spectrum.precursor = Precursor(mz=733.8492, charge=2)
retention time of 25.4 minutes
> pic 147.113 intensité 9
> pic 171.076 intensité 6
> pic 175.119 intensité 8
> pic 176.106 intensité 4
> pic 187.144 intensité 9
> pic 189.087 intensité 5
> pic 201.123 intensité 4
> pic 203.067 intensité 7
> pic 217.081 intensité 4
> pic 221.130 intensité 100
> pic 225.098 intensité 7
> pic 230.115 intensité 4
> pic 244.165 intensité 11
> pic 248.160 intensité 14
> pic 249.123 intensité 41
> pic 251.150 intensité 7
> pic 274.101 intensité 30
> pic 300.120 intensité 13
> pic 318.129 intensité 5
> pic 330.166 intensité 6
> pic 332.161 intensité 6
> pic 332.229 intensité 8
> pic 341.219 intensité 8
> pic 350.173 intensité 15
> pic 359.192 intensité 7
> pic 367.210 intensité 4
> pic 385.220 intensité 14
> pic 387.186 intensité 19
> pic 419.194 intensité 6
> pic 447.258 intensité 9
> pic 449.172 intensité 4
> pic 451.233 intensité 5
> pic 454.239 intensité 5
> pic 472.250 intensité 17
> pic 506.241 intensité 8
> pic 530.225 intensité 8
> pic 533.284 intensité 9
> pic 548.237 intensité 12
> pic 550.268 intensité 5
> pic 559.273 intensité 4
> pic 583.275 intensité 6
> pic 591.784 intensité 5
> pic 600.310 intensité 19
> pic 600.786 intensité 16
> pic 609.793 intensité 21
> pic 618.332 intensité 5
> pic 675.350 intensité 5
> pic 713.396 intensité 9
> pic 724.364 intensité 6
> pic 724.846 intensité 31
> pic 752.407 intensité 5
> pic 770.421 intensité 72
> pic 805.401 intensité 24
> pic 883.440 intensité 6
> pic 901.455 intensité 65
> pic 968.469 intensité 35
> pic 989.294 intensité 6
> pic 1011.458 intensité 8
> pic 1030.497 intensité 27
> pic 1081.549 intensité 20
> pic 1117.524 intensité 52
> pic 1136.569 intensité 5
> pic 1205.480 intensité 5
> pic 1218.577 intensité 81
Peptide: TFTSEMGLQSHTK
Certainty: firm
Mods: none
Chemical formula: C62H99N17O22S
Mass error: -2.2 ppm
Matched intensity: 70%
Backbone bonds with an ion: 11 of 12
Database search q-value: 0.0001
Measured neutral mass: 1465.684 Da
Order not fixed by the main ion series: T1-F2
Peak identities: 147.113: y1 +K, 248.160: y2 +T, 385.220: y3 +H, 472.250: y4 +S, 600.310: y5 +Q, 713.396: y6 +L, 770.421: y7 +G, 901.455: y8 +M, 451.233: y8^2, 1030.497: y9 +E, 1117.524: y10 +S, 559.273: y10^2, 1218.577: y11 +T, 609.793: y11^2, 249.123: b2 +TF, 350.173: b3 +T, 367.210: y3-H2O, 454.239: y4-H2O, 752.407: y7-H2O, 883.440: y8-H2O, 550.268: y10-H2O^2, 600.786: y11-H2O^2, 332.161: b3-H2O, 419.194: b4-H2O, 548.237: b5-H2O, 221.130: a2, 724.846: parent-H2O^2, 171.076: internal TS-H2O, 189.087: internal TS, 217.081: internal SE, 225.098: internal SH, 300.120: internal TSE-H2O, 318.129: internal TSE, 449.172: internal TSEM

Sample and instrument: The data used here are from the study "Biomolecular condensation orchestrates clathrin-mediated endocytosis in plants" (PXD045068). Material from Arabidopsis thaliana was analysed. Sample details: strain: PSB-D; material: cell suspension culture. Cleaved with trypsin. The mass spectrometer was Q Exactive.